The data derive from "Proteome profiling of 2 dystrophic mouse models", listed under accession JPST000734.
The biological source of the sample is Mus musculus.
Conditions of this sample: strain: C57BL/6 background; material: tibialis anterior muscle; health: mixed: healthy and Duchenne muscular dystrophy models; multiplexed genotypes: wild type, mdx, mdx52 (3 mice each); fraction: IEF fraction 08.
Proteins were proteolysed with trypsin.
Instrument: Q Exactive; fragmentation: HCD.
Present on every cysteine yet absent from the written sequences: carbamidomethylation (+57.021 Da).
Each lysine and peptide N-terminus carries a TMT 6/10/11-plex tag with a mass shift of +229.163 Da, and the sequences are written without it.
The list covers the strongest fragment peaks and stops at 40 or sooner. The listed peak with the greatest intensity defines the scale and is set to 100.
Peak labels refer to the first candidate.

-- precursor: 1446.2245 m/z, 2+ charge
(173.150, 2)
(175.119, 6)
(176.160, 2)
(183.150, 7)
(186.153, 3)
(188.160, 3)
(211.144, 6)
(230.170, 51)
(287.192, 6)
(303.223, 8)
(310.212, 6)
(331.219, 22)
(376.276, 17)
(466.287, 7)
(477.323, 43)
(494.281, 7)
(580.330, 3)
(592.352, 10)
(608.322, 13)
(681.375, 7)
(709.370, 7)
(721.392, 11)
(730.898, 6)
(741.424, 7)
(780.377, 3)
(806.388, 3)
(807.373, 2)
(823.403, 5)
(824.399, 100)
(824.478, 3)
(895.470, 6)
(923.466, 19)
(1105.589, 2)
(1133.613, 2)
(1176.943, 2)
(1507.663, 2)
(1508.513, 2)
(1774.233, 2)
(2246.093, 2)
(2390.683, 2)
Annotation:
376.276 → y1
477.323 → y2
592.352 → y3
721.392 → y4
331.219 → b1
494.281 → b2
608.322 → b3
709.370 → b4
824.399 → b5
923.466 → b6
1133.613 → b8
806.388 → b5-H2O
807.373 → b5-NH3
303.223 → a1
466.287 → a2
580.330 → a3
681.375 → a4
895.470 → a6
183.150 → PL-CO internal
211.144 → PL internal
310.212 → VPL internal
230.170 → intact tag
Interpretation: TYNTDVPLVLM[+15.9949]NSFNTDEDTK
Confidence in the match: 0.99
Mods: oxidation on M11
Elemental formula: C120[13C]8H201N27[15N]2O44S
Precursor error: +1.1 ppm
Intensity explained: 85%
Cleavages seen: 11 of 20
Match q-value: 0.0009
Observed mass: 2890.434 Da